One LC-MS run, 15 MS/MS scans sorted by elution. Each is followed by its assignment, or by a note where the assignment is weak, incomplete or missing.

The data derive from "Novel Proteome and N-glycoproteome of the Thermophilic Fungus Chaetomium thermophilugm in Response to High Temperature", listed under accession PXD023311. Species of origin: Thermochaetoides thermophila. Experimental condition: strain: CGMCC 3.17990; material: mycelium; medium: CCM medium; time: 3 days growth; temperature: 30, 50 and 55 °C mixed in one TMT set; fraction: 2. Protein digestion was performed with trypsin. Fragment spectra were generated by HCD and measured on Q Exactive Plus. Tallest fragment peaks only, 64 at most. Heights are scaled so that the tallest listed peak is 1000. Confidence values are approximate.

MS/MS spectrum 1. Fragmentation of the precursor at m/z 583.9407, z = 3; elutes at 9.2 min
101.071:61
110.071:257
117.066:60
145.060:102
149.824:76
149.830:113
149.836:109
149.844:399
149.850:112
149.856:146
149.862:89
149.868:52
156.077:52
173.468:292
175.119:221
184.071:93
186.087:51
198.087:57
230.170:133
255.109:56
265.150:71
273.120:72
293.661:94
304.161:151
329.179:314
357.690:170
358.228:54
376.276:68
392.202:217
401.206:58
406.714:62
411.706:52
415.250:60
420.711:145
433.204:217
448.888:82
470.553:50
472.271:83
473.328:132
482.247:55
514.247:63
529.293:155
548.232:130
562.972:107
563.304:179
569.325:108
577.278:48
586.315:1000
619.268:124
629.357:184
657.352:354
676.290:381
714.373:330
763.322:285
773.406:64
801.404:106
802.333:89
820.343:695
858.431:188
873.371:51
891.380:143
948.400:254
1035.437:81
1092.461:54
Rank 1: [+229.1629]-GAGGGGAGSGAGSGADEER via the M+1 peak
ID confidence: 0.99
Alternative assignments: none found
Modifications: a TMT 6/10/11-plex tag on the N-terminus; Precursor neutral mass: 1748.800 Da (M+1 peak)
Assigned peaks: 586.32 b6, 820.34 y8, 676.29 y6, 657.35 b7, 714.37 b8, 763.32 y7, 948.40 y10, 175.12 y1, 433.20 y3, 858.43 b10, 629.36 a7, 529.29 b5, 304.16 y2, 891.38 y9, 230.17 whole tag, 548.23 y4, 619.27 y5, 801.40 b9, 145.06 GS internal, 802.33 y8-H2O, 472.27 b4, 1035.44 y11, 273.12 GAGS internal, 773.41 a9, 117.07 GS-CO internal, 415.25 b3, 1092.46 y12, 358.23 b2, 873.37 y9-H2O, 186.09 AGG internal

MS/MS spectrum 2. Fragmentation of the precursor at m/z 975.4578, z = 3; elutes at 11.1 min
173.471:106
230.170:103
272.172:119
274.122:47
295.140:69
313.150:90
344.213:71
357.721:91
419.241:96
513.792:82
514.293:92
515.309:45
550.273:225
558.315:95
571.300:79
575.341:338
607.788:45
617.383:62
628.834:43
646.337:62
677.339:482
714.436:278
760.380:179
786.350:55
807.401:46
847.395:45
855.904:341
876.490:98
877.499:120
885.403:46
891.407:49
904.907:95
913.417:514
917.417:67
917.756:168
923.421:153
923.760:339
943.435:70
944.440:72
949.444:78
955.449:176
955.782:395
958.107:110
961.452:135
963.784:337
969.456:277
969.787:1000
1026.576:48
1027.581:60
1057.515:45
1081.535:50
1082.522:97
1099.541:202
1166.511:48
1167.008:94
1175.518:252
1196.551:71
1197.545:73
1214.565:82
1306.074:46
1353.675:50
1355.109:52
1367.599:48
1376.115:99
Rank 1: [+229.1629]-NSTNNPQRPDQNDDHGSQDFRPR
ID confidence: 0.90
Alternative assignments: none found
Modifications: a TMT 6/10/11-plex tag on the N-terminus; Precursor neutral mass: 2923.352 Da
Assigned peaks: 969.79 parent-NH3+++, 913.42 b14++, 677.34 b10++, 855.90 b13++, 575.34 y4, 969.46 parent-H2O+++, 1175.52 b19++, 550.27 y9++, 1099.54 y9, 760.38 b5, 272.17 y2, 230.17 whole tag, 1082.52 y9-NH3, 558.32 y4-NH3, 904.91 b14-NH3++, 1167.01 b19-NH3++, 1214.57 y10, 571.30 b8++, 1197.55 y10-NH3, 344.21 b1, 1196.55 y10-H2O, 646.34 b4, 786.35 y13++, 1353.68 b10, 1081.54 y9-H2O, 1166.51 b19-H2O++, 607.79 y10++, 847.40 b13-NH3++

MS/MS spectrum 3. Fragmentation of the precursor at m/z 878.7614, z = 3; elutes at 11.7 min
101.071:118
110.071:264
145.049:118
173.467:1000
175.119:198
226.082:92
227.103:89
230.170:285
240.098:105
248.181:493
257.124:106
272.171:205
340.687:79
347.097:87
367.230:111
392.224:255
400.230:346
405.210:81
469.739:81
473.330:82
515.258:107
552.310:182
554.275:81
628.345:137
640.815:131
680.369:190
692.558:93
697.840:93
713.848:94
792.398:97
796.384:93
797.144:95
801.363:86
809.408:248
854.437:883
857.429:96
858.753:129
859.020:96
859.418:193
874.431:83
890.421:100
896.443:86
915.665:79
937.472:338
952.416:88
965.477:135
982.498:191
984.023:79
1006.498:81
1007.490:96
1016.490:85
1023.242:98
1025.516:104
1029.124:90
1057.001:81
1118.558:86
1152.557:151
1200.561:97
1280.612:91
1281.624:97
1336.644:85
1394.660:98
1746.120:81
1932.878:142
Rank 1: [+229.1629]-HGQQEQSQQNQQQPEIDQPR via the M+2 peak
ID confidence: 0.85
Alternative assignments: [+229.1629]-HGQQEQSQQNQQ[+0.9840]QPEIDQPR via the M+1 peak (prob. 0.10); [+229.1629]-HGQQEQSQQNQ[+0.9840]QQPEIDQPR via the M+1 peak (prob. 0.05)
The 1 Da shift has two readings: isotope or deamidation.
Modifications: a TMT 6/10/11-plex tag on the N-terminus; Precursor neutral mass: 2633.262 Da (M+2 peak)
Assigned peaks under the best match: 854.44 y7, 400.23 y3, 937.47 b6, 230.17 whole tag, 110.07 immonium H, 809.41 b5, 272.17 y2, 175.12 y1, 982.50 y8, 680.37 b4, 552.31 b3, 1152.56 b8, 628.35 y5, 965.48 y8-NH3, 640.82 b9++, 101.07 immonium Q, 367.23 b1, 515.26 y4, 257.12 QQ internal, 1394.66 b10, 1281.62 b9 M+1, 697.84 b10++, 796.38 y13-NH3++, 1280.61 b9, 227.10 PE internal, 405.21 b5++, 1006.50 b7-H2O, 340.69 b4++

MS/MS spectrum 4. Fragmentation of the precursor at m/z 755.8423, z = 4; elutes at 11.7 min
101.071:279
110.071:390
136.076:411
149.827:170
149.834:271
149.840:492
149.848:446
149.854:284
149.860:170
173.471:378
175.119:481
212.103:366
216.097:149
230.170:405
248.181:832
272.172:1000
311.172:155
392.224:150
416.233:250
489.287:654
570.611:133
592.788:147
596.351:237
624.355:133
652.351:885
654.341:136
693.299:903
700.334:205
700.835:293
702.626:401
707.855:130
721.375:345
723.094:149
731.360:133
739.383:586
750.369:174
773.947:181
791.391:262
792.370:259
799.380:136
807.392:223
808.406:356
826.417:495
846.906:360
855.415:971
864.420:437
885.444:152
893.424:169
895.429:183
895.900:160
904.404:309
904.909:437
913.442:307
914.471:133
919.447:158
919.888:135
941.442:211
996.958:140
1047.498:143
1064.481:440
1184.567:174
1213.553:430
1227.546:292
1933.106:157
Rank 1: [+229.1629]-TGTYSSSQGDPNVSQHQQHQGQS[+79.9663]PR
ID confidence: 0.90
Alternative assignments: none found
Modifications: a TMT 6/10/11-plex tag on the N-terminus and phosphorylation on S23; Precursor neutral mass: 3019.340 Da
Assigned peaks: 272.17 y2, 855.42 y15-H3PO4++, 652.35 b4, 489.29 b3, 739.38 b5, 826.42 b6, 175.12 y1, 904.91 y15++ M+1, 1213.55 b10, 136.08 immonium Y, 230.17 whole tag, 110.07 immonium H, 212.10 PN internal, 808.41 b6-H2O, 721.38 b5-H2O, 904.40 y15++, 913.44 b7, 700.84 y12-H3PO4++ M+1, 101.07 immonium Q, 791.39 y7-H3PO4, 941.44 y17-H3PO4++, 700.33 y12-H3PO4++, 895.43 b7-H2O, 1184.57 y10-H3PO4, 919.45 y8-H3PO4, 311.17 PNV internal, 216.10 SQ internal, 592.79 y10-H3PO4++, 624.36 a4

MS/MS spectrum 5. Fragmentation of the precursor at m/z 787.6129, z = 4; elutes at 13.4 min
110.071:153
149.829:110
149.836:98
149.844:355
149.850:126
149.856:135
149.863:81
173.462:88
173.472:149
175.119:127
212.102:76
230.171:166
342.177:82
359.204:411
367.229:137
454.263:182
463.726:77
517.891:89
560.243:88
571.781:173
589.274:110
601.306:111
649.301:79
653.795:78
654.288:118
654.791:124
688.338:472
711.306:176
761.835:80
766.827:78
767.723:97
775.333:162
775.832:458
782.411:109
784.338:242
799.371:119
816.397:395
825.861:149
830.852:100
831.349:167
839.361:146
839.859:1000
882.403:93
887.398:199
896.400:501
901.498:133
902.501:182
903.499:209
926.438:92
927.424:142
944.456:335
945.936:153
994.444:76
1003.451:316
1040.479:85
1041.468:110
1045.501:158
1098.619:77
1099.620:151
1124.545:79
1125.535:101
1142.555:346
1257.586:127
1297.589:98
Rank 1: [+229.1629]-HSPC[+57.0215]SQNHEN[+0.9840]EQLVDPTQQSNQPSR
ID confidence: 0.90
Alternative assignments: none found
Modifications: a TMT 6/10/11-plex tag on the N-terminus, carbamidomethylation on C4 and deamidation on N10; Precursor neutral mass: 3146.422 Da
Assigned peaks: 839.86 b12++, 896.40 b13++, 688.34 y6, 775.83 b11++, 359.20 y3, 816.40 y7, 1142.56 y10, 944.46 y8, 1003.45 b15++, 887.40 b13-H2O++, 454.26 b2, 711.31 b10++, 571.78 y10++, 831.35 b12-NH3++, 230.17 whole tag, 1045.50 y9, 945.94 b14++, 110.07 immonium H, 927.42 y8-NH3, 367.23 b1, 175.12 y1, 1257.59 y11, 799.37 y7-NH3, 601.31 y5, 589.27 b8++, 1125.54 y10-NH3, 830.85 b12-H2O++, 926.44 b6, 560.24 b12+++, 1040.48 b7, 342.18 y3-NH3, 1124.55 y10-H2O, 653.80 b9++, 766.83 b11-H2O++, 463.73 b6++, 994.44 b15-H2O++

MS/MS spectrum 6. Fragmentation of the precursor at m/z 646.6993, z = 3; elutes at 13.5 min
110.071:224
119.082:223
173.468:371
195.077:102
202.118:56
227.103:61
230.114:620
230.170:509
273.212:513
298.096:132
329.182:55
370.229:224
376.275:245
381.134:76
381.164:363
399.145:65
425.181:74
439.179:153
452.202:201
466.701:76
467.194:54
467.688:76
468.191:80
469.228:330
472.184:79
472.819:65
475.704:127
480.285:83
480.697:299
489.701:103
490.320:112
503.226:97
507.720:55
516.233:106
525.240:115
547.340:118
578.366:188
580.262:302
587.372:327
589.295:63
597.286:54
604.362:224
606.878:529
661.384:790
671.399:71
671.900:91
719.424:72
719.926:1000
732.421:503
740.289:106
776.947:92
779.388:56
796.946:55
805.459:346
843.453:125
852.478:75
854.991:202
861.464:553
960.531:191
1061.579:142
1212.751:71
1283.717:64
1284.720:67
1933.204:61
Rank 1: TQVGNPEGPNK[+229.1629]PNK[+229.1629]
ID confidence: 0.99
Alternative assignments: none found
Modifications: a TMT 6/10/11-plex tag on K11 and a TMT 6/10/11-plex tag on K14; Precursor neutral mass: 1937.076 Da
Assigned peaks: 719.93 y9++, 230.11 b2, 606.88 y7++, 230.17 whole tag, 805.46 y11++, 587.37 y3, 376.28 y1, 854.99 y12++, 578.37 y6++, 490.32 y2, 776.95 y10++, 671.90 y8++ M+1, 852.48 PEGPNK[+229.1629] internal, 1212.75 y7, 671.40 y8++, 472.82 y4++, 202.12 a2, 329.18 b3, 796.95 y11-NH3++

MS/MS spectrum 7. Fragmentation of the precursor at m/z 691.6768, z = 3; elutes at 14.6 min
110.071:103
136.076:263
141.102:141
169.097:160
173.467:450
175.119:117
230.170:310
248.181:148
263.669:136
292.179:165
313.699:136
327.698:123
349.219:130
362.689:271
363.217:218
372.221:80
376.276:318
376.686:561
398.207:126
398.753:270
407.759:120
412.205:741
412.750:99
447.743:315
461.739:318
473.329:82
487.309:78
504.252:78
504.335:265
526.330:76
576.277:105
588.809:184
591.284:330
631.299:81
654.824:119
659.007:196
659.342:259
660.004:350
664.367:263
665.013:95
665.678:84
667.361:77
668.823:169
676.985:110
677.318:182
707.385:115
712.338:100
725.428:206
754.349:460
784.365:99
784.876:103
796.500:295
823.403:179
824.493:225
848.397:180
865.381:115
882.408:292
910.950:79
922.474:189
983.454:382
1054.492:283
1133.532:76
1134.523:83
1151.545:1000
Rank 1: [+229.1629]-RAS[+79.9663]GAAVPATQYSSNQR
ID confidence: 0.98
Alternative assignments: none found
Modifications: a TMT 6/10/11-plex tag on the N-terminus and phosphorylation on S3; Precursor neutral mass: 2072.009 Da
Assigned peaks: 1151.55 y10, 412.21 b6++, 376.69 b5++, 754.35 y6, 983.45 y8, 591.28 y5, 461.74 b7++, 230.17 whole tag, 882.41 y7, 1054.49 y9, 136.08 immonium Y, 824.49 b7-H3PO4, 363.22 b6-H3PO4++, 725.43 b6-H3PO4, 922.47 b7, 823.40 b6, 292.18 b4-H3PO4++, 169.10 PA internal, 141.10 PA-CO internal, 263.67 b3-H3PO4++, 398.21 PATQ internal, 327.70 b5-H3PO4++, 175.12 y1, 865.38 y7-NH3, 576.28 y10++, 412.75 b7-H3PO4++, 1134.52 y10-NH3, 504.25 y4, 1133.53 y10-H2O, 526.33 b3-H3PO4

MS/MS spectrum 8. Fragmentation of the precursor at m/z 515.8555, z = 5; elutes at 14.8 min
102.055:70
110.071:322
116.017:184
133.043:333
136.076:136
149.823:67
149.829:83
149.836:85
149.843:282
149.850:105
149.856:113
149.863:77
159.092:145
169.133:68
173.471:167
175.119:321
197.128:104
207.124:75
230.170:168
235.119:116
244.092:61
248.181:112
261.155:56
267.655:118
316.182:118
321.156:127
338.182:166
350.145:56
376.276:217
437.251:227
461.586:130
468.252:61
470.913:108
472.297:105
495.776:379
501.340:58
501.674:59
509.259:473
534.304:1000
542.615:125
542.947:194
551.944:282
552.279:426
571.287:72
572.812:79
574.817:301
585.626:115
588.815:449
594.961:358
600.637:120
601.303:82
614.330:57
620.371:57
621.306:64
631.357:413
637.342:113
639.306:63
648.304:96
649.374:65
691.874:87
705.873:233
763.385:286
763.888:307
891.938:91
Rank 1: [+229.1629]-HGQRPANWPHDQEC[+57.0215]PPVYR via the M+2 peak
ID confidence: 0.99
Alternative assignments: none found
Modifications: a TMT 6/10/11-plex tag on the N-terminus and carbamidomethylation on C14; Precursor neutral mass: 2574.241 Da (M+2 peak)
Assigned peaks: 534.30 y4, 509.26 b11+++, 588.82 b8++, 552.28 b12+++ M+1, 631.36 y5, 495.78 b7++, 594.96 b13+++, 133.04 immonium C(cam), 110.07 immonium H, 175.12 y1, 763.89 b11++ M+1, 763.39 b11++, 551.94 b12+++, 705.87 b10++, 437.25 y3, 230.17 whole tag, 338.18 y2, 159.09 immonium W, 136.08 immonium Y, 321.16 y2-NH3, 316.18 y5++, 267.66 y4++, 235.12 PH internal, 637.34 b9++, 470.91 b10+++, 197.13 PV internal, 648.30 b14+++, 891.94 b13++, 207.12 PH-CO internal, 102.06 immonium E, 169.13 PV-CO internal, 244.09 DQ internal, 614.33 y5-NH3, 350.15 PHD internal

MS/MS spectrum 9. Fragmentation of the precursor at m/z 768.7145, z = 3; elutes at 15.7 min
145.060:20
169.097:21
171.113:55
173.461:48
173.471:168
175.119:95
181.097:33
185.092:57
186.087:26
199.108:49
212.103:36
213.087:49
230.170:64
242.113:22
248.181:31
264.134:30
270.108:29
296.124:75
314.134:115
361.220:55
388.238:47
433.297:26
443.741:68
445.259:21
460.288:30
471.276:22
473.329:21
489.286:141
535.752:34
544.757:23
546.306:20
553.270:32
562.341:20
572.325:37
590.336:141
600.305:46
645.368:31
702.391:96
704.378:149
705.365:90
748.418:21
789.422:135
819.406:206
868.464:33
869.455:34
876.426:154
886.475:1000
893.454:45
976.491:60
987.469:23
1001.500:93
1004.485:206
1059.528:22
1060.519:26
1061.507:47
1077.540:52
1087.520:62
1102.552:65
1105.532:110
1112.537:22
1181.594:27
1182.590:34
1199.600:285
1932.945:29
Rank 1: [+229.1629]-GTTTNN[+0.9840]GQTPTDPSGGQVSVR
ID confidence: 0.90
Alternative assignments: [+229.1629]-GTTTN[+0.9840]NGQTPTDPSGGQVSVR (prob. 0.05)
Same sequence; the site is what is uncertain.
Modifications: a TMT 6/10/11-plex tag on the N-terminus and deamidation on N6; Precursor neutral mass: 2303.122 Da
Assigned peaks under the best match: 886.48 y9, 1199.60 y12, 1004.49 b8, 819.41 b6, 876.43 b7, 704.38 b5, 590.34 b4, 489.29 b3, 789.42 y8, 314.13 PTD internal, 1105.53 b9, 702.39 y7, 175.12 y1, 1001.50 y10, 296.12 PTD-H2O internal, 443.74 y9++, 1102.55 y11, 230.17 whole tag, 1087.52 b9-H2O, 976.49 a8, 185.09 PS internal, 361.22 y3, 171.11 TP-CO internal, 1077.54 a9, 199.11 TP internal, 213.09 DP internal, 388.24 b2, 600.31 y12++, 572.33 b4-H2O, 869.46 y9-NH3, 1182.59 y12-H2O M+1, 181.10 TP-H2O internal, 868.46 y9-H2O, 645.37 y6, 460.29 y4, 1181.59 y12-H2O, 186.09 GQ internal, 471.28 b3-H2O, 242.11 PSG internal, 562.34 a4, 145.06 SG internal

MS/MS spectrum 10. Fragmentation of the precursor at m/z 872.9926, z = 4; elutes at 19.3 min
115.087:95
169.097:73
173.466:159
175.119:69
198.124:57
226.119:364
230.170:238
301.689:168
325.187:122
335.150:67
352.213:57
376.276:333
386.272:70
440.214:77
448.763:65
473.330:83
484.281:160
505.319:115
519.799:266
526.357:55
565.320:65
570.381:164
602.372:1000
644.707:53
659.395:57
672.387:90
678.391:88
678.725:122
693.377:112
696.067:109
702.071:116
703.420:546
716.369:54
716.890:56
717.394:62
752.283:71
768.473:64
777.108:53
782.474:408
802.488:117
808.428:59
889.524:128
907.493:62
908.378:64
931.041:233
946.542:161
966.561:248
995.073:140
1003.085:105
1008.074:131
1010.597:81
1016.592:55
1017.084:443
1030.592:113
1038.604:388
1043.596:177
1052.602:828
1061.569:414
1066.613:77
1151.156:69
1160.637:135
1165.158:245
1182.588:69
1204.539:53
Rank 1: [+229.1629]-RPEAAAAAAPAK[+229.1629]PAEATAPQVN[+0.9840]GSVTPEK[+229.1629]
ID confidence: 0.99
Alternative assignments: none found
Modifications: a TMT 6/10/11-plex tag on the N-terminus, a TMT 6/10/11-plex tag on K12, deamidation on N22 and a TMT 6/10/11-plex tag on K29; Precursor neutral mass: 3487.941 Da
Assigned peaks: 602.37 y3, 1052.60 b18++, 703.42 y4, 1017.08 b17++, 1061.57 y8, 782.47 b12++, 226.12 PQ internal, 376.28 y1, 519.80 b9++, 966.56 b16++, 1165.16 b20++, 230.17 whole tag, 931.04 b15++, 1043.60 b18-H2O++, 301.69 y3++, 946.54 y7, 484.28 b8++, 1160.64 y9, 1008.07 b17-H2O++, 889.52 y6, 325.19 PQV internal, 678.73 b17+++ M+1, 802.49 y5, 702.07 b18+++, 505.32 y2, 693.38 y11++, 678.39 b17+++, 440.21 PQVN[+0.9840] internal, 169.10 AP internal, 386.27 b1, 448.76 b7++, 198.12 PQ-CO internal, 352.21 y4++, 526.36 PAK[+229.1629] internal, 644.71 b16+++, 777.11 b20+++

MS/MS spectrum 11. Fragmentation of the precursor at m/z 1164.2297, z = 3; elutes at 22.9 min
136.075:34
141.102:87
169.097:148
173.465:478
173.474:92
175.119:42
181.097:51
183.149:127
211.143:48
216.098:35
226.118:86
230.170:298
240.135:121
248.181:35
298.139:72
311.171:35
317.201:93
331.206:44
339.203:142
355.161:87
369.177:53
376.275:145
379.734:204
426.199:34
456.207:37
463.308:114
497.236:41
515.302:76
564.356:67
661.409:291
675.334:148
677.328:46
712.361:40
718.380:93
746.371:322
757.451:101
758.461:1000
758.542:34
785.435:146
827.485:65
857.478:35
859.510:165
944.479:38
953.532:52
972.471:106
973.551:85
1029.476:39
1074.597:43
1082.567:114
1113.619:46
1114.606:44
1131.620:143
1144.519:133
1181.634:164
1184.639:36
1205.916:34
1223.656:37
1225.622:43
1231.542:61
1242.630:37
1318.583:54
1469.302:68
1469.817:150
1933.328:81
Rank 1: [+229.1629]-SPTC[+57.0215]APEGDSSSGNDTDLPIQGTNTPPTSK[+229.1629] via the M+1 peak
ID confidence: 0.90
Alternative assignments: [+229.1629]-SPTC[+57.0215]APEGDSSSGN[+0.9840]DTDLPIQGTNTPPTSK[+229.1629] (prob. 0.05)
The 1 Da shift has two readings: isotope or deamidation.
Modifications: a TMT 6/10/11-plex tag on the N-terminus, carbamidomethylation on C4 and a TMT 6/10/11-plex tag on K30; Precursor neutral mass: 3489.667 Da (M+1 peak)
Assigned peaks under the best match: 758.46 y5, 746.37 b5, 230.17 whole tag, 661.41 y4, 379.73 y5++, 859.51 y6, 1469.82 y12, 169.10 AP internal, 675.33 b4, 376.28 y1, 1131.62 y9, 339.20 PIQ internal, 1144.52 b9, 183.15 LP-CO internal, 463.31 y2, 972.47 b7, 317.20 b1, 718.38 a5, 141.10 AP-CO internal, 355.16 APEG internal, 973.55 y7, 515.30 b3, 298.14 APE internal, 564.36 y3, 1231.54 b10, 1318.58 b11, 211.14 LP internal, 1113.62 y9-H2O, 331.21 y4++, 1074.60 y8, 216.10 TN internal

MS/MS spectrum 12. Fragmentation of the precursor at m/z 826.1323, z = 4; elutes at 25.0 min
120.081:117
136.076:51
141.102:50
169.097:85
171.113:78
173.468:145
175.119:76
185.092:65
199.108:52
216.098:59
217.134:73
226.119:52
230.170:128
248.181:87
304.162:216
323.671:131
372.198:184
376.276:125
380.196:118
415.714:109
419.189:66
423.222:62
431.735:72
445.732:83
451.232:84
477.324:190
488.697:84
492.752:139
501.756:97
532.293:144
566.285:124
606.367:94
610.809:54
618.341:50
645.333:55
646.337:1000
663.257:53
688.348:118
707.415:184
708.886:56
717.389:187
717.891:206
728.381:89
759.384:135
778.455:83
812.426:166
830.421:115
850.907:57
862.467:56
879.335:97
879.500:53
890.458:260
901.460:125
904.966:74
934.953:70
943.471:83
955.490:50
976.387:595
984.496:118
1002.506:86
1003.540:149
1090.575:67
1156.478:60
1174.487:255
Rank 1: [+229.1629]-TSNNPFLSATNTGTTSTSNPTPSEEDDER via the M+2 peak
ID confidence: 0.80
Alternative assignments: [+229.1629]-TSNNPFLSATN[+0.9840]TGTTSTSNPTPSEEDDER via the M+1 peak (prob. 0.05)
The 1 Da shift has two readings: isotope or deamidation.
Precursor neutral mass: 3300.500 Da (M+2 peak)
Assigned peaks under the best match: 646.34 b4, 976.39 y8, 890.46 b6, 1174.49 y10, 304.16 y2, 1003.54 b7, 532.29 b3, 230.17 whole tag, 120.08 immonium F, 879.34 y7, 488.70 y8++, 171.11 PT-CO internal, 175.12 y1, 1090.58 b8, 419.19 y3, 185.09 PS internal, 1156.48 y10-H2O, 216.10 TN internal, 862.47 a6, 663.26 y5, 199.11 PT internal, 618.34 a4

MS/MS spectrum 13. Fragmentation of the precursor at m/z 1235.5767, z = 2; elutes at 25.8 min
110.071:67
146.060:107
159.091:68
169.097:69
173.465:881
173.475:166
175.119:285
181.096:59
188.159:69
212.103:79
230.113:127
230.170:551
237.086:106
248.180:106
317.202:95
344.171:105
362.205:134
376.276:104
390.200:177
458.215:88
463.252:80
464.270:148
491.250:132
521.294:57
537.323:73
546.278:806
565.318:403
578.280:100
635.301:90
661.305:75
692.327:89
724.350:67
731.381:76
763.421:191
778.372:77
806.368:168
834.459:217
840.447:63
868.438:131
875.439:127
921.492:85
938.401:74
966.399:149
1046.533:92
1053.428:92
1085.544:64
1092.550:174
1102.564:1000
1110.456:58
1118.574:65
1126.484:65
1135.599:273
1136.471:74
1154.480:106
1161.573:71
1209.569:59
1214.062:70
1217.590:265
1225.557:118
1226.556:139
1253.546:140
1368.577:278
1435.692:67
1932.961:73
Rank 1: [+229.1629]-C[+57.0215]TSGGNC[+57.0215]STVN[+0.9840]GAVTIDANWR
ID confidence: 0.90
Alternative assignments: none found
Modifications: a TMT 6/10/11-plex tag on the N-terminus, carbamidomethylation on C1, carbamidomethylation on C7 and deamidation on N11; Precursor neutral mass: 2469.139 Da
Assigned peaks: 1102.56 y10, 546.28 y4, 230.17 whole tag, 175.12 y1, 1368.58 b11, 1217.59 y11, 390.20 b1, 806.37 b6, 966.40 b7, 1253.55 b10, 1226.56 parent-H2O++, 362.21 a1, 491.25 b2, 875.44 y7, 1225.56 a10, 1154.48 b9, 344.17 y2-NH3, 578.28 b3, 1053.43 b8, 635.30 b4, 692.33 b5, 458.22 y3-NH3, 463.25 a2, 778.37 a6, 661.31 y5, 1136.47 b9-H2O, 938.40 a7, 159.09 immonium W, 1126.48 a9, 1085.54 y10-NH3

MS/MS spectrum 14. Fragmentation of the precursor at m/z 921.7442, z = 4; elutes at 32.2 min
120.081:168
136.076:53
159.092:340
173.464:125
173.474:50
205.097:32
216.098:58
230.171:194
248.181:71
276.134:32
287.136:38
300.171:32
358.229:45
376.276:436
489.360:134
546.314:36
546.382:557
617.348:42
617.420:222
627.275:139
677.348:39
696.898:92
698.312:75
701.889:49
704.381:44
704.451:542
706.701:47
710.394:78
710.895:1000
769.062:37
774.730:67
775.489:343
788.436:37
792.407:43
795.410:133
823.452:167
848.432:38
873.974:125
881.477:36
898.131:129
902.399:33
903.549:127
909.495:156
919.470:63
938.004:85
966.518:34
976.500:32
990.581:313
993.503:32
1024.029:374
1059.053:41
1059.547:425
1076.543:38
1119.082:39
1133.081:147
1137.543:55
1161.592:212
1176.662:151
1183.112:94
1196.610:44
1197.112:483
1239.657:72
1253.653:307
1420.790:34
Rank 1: [+229.1629]-QSTASSGAGSK[+229.1629]PGATAGGDAFGALWSQASAGLK[+229.1629] via the M+2 peak
ID confidence: 0.99
Alternative assignments: none found
Modifications: a TMT 6/10/11-plex tag on the N-terminus, a TMT 6/10/11-plex tag on K11 and a TMT 6/10/11-plex tag on K33; Precursor neutral mass: 3682.948 Da (M+2 peak)
Assigned peaks: 710.90 b11++, 546.38 y3, 704.45 y5, 1197.11 b23++, 376.28 y1, 1059.55 b20++, 1024.03 b19++, 775.49 y6, 159.09 immonium W, 990.58 y8, 1253.65 b24++, 617.42 y4, 1161.59 b22++, 230.17 whole tag, 120.08 immonium F, 823.45 b14++, 909.50 b16++, 1176.66 y9, 1133.08 b21++, 489.36 y2, 903.55 y7, 873.97 b15++, 938.00 b17++, 919.47 b8, 216.10 SQ internal, 701.89 b11-H2O++, 358.23 b1, 704.38 b5, 617.35 b4, 287.14 SQA internal, 848.43 b7, 546.31 b3, 966.52 b18++, 1420.79 b11, 976.50 b9, 276.13 AFG internal, 300.17 LW internal, 205.10 FG internal

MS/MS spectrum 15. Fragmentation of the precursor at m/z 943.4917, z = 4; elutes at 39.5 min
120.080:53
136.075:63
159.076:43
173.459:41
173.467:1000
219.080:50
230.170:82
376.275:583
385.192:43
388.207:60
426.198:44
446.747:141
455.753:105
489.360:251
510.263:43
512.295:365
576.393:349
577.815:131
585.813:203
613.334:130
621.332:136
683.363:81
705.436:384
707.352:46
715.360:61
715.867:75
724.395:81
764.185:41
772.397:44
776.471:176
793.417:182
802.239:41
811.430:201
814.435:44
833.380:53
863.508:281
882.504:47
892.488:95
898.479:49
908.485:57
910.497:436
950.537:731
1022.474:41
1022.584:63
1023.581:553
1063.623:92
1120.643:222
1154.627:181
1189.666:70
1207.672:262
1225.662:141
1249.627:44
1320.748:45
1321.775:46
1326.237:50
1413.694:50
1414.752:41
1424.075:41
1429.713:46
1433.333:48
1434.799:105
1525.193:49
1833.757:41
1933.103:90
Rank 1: [+229.1629]-YN[+0.9840]LTSVLM[+15.9949]AMGITDVFSSSANLSGISSAESLK[+229.1629] via the M+2 peak
ID confidence: 0.75
Alternative assignments: [+229.1629]-YNLTSVLM[+15.9949]AMGITDVFSSSANLSGISSAESLK[+229.1629] via the M+3 peak (prob. 0.05)
The 1 Da shift has two readings: isotope or deamidation.
Precursor neutral mass: 3769.938 Da (M+2 peak)
Assigned peaks under the best match: 950.54 y7, 376.28 y1, 705.44 y4, 576.39 y3, 863.51 y6, 1207.67 y10, 489.36 y2, 1120.64 y9, 776.47 y5, 1434.80 y12, 1063.62 y8, 230.17 whole tag, 1189.67 y10-H2O, 136.08 immonium Y, 908.49 b6, 120.08 immonium F, 1320.75 y11